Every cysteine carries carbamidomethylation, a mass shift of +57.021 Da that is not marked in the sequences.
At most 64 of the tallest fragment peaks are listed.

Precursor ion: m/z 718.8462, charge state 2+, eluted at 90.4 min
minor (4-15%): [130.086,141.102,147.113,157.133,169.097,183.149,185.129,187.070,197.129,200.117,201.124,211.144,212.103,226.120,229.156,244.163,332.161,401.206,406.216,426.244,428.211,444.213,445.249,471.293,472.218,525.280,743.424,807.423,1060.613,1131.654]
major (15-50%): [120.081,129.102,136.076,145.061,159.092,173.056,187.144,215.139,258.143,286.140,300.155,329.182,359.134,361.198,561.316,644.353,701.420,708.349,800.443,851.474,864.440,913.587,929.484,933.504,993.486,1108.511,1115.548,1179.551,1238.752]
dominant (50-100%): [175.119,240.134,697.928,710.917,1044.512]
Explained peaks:
175.119  y1 +R
361.198  y2 +W
561.316  y4 +SL
708.349  y5 +M(ox)
807.423  y6 +V
864.440  y7 +G
993.486  y8 +E
1108.511  y9 +D
1179.551  y10 +A
145.061  b1 +(carb)-T
258.143  b2 +I
329.182  b3 +A
444.213  b4 +D
644.353  y5-CH4SO
743.424  y6-CH4SO
800.443  y7-CH4SO
929.484  y8-CH4SO
1044.512  y9-CH4SO
1115.548  y10-CH4SO
240.134  b2-H2O
286.140  int EGV
300.155  int IAD
159.092  imm W
Top hit: (carb)-TIADEGVM(ox)SLWR (0.90)
Modifications: carbamylation on the N-terminus and oxidation on M8
Molecular formula: C61H97N17O21S
Mass error: +0.9 ppm
Bonds covered: 10 of 11
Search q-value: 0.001
Source protein: ADP/ATP translocase (PET9, A0ABP0CNR1)
Location: 69-80
Precursor neutral mass: 1435.678 Da
Order not shown by the fragments: S9-L10

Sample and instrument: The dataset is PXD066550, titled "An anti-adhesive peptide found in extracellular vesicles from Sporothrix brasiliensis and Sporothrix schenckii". The sample derives from Sporothrix sp. EVs lyophilized, bead-lysed in 8 M urea, reduced (DTT), alkylated (iodoacetamide), trypsin-digested, stage-tip desalted; nanoLC C18 90-min gradient on Orbitrap Exploris 480, DDA with HCD. Proteins were subjected to digestion with trypsin. Instrument: Orbitrap Exploris 480; fragmentation: HCD.